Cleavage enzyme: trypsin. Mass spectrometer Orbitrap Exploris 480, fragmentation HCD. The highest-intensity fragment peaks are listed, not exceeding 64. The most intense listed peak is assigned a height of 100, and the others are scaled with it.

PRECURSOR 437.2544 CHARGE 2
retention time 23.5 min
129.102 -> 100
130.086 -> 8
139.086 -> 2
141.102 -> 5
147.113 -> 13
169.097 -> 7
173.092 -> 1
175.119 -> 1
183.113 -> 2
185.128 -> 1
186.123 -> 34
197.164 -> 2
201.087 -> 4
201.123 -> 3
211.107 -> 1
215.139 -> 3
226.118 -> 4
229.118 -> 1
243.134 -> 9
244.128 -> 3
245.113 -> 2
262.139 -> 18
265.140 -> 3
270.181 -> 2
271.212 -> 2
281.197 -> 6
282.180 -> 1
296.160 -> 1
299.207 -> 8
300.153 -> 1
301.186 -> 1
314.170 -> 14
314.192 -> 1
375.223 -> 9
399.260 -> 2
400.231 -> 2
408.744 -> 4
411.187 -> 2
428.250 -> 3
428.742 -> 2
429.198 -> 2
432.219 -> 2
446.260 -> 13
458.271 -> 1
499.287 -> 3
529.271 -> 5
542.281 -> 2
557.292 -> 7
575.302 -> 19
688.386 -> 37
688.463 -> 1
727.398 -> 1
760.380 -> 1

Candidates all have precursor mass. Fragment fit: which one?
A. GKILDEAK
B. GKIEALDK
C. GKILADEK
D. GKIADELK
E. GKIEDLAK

Answer: B

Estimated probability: 0.99
Ion assignments: {"y1+ +K": 147.11, "y2+ +D": 262.14, "y3+ +L": 375.22, "y4+ +A": 446.26, "y5+ +E": 575.30, "y6+ +I": 688.39, "y7++ +K": 408.74, "b2+ +GK": 186.12, "b3+ +I": 299.21, "b4+ +E": 428.25, "b5+ +A": 499.29, "b7+ +LD": 727.40, "y1-H2O+": 129.10, "y1-NH3+": 130.09, "y2-H2O+": 244.13, "y2-NH3+": 245.11, "y5-H2O+": 557.29, "y7-NH3++": 400.23, "b2-NH3+": 169.10, "b3-H2O+": 281.20, "b3-NH3+": 282.18, "a3+": 271.21, "precursor-NH3++": 428.74, "int. EA-CO": 173.09, "int. AL": 185.13, "int. EA": 201.09, "int. LD-CO": 201.12, "int. IE-CO": 215.14, "int. LD": 229.12, "int. IE": 243.13, "int. IEA-H2O": 296.16, "int. ALD": 300.15, "int. IEA": 314.17, "int. EALD": 429.20}